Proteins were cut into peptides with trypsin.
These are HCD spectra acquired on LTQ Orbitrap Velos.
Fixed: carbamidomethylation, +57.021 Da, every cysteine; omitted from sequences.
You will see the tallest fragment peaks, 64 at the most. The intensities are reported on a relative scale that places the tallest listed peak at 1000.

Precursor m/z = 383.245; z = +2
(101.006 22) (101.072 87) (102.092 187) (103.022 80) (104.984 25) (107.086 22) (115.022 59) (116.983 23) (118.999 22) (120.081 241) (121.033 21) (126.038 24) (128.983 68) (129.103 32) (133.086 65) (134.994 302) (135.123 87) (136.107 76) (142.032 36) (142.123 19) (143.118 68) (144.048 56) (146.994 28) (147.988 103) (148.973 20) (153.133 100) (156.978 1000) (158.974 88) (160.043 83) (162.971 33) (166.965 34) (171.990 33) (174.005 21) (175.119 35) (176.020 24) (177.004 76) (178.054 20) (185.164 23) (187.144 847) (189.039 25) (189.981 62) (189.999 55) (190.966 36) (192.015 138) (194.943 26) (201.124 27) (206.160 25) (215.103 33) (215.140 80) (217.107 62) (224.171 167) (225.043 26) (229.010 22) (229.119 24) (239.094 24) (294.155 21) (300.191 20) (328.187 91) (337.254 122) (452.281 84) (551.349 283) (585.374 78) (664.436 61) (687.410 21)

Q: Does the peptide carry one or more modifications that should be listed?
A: Yes, report a heavy SILAC label on K7.

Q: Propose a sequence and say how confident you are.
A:
* TLVDIAK[Label:13C(6)] [95%]

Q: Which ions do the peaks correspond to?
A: 135.123 y1-H2O, 136.107 y1-NH3, 153.133 y1, 187.144 a2, 206.160 y2-H2O, 215.140 b2, 224.171 y2, 328.187 int(LVD), 337.254 y3, 452.281 y4, 551.349 y5, 664.436 y6

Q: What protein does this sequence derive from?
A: T-complex protein 1 subunit eta (Cct7, P80313), residues 78 to 84; it is shared, with other genes numbering 1.

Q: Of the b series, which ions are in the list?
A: b2.

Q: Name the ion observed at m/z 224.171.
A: Identity of m/z 224.171: y2 - the last 2 residues (AK), charge 1+.

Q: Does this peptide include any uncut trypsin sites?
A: Count: 0.